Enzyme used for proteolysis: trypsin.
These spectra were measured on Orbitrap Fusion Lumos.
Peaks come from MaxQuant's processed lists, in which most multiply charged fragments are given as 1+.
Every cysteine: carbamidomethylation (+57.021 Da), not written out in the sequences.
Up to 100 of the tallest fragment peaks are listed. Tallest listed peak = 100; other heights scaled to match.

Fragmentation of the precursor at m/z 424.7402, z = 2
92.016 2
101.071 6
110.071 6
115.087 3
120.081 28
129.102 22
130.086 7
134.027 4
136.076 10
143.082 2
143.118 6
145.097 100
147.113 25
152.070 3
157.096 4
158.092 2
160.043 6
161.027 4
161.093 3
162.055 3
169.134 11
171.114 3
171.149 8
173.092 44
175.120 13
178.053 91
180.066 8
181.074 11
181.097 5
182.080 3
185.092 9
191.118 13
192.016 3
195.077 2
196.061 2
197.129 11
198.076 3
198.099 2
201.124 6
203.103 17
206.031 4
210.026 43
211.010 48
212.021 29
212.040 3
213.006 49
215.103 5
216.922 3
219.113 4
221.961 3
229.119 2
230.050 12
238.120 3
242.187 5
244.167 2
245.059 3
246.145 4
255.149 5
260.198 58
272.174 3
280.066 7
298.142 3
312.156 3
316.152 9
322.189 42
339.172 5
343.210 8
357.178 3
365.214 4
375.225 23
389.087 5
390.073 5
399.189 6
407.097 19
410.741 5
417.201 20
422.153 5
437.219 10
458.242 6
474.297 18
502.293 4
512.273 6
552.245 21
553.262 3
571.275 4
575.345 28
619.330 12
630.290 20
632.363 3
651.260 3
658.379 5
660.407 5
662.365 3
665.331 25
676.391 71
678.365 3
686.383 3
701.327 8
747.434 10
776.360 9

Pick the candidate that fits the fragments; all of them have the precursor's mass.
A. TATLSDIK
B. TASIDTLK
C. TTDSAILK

A, i.e. TATLSDIK. The b and y ions that match come to 7 for A, 5 for B and 4 for C.

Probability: 99%
Fragment matches: y1 147.113 | y2 260.198 | y3 375.225 | y5 575.345 | y6 676.391 | y7 747.434 | b2 173.092 | y1-H2O 129.102 | y1-NH3 130.086 | y2-H2O 242.187 | y6-H2O 658.379 | y7-H2O 2+ 365.214 | b6-H2O 571.275 | a2 145.097 | a3 246.145 | LSD-H2O internal 298.142 | LSD internal 316.152 | TLSD internal 417.201